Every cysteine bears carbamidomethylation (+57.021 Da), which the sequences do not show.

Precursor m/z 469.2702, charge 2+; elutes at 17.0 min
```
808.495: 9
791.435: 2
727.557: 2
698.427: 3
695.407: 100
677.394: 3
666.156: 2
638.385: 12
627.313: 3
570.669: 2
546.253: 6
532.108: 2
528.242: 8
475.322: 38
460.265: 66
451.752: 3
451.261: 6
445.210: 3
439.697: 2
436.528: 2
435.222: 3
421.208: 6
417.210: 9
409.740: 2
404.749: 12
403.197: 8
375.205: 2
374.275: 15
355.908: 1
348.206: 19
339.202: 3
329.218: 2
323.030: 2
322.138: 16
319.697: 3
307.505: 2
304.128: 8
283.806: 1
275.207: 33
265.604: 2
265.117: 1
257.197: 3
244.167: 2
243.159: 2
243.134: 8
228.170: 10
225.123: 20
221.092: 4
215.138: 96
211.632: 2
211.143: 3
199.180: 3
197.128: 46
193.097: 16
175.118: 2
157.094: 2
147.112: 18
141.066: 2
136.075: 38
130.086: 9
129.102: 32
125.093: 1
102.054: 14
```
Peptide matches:
  ELGYTVKK [0.99]
Mods: none | Elemental formula: C43H72N10O13 | Mass error: -2.3 ppm | Explained intensity: 84% | Source protein: Alpha-2-macroglobulin receptor-associated protein (LRPAP1, P30533) | Location: 333-340 | Order not fixed by the main ion series: none
Labelled peaks: {"102.05": "a1+", "129.10": "y1-H2O+", "130.09": "y1-NH3+", "136.08": "imm(Y)", "147.11": "y1+", "193.10": "internal GY-CO", "215.14": "a2+", "221.09": "internal GY", "225.12": "b2-H2O+", "228.17": "internal VK", "243.13": "b2+", "257.20": "y2-H2O+", "265.12": "internal YT", "275.21": "y2+", "304.13": "internal GYT-H2O", "319.70": "y5++", "322.14": "internal GYT", "329.22": "internal TVK", "339.20": "y6-H2O++", "348.21": "y6++", "374.28": "y3+", "404.75": "y7++", "421.21": "internal GYTV", "435.22": "internal LGYT", "445.21": "b4-H2O+", "460.27": "precursor-H2O++", "475.32": "y4+", "546.25": "b5-H2O+", "638.39": "y5+", "677.39": "y6-H2O+", "695.41": "y6+", "791.44": "b7+", "808.50": "y7+"}

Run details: The sample under study is from Homo sapiens. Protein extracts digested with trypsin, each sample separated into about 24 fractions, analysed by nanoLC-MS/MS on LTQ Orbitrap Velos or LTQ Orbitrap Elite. The proteins had been digested by trypsin. Precursor fragmentation: HCD.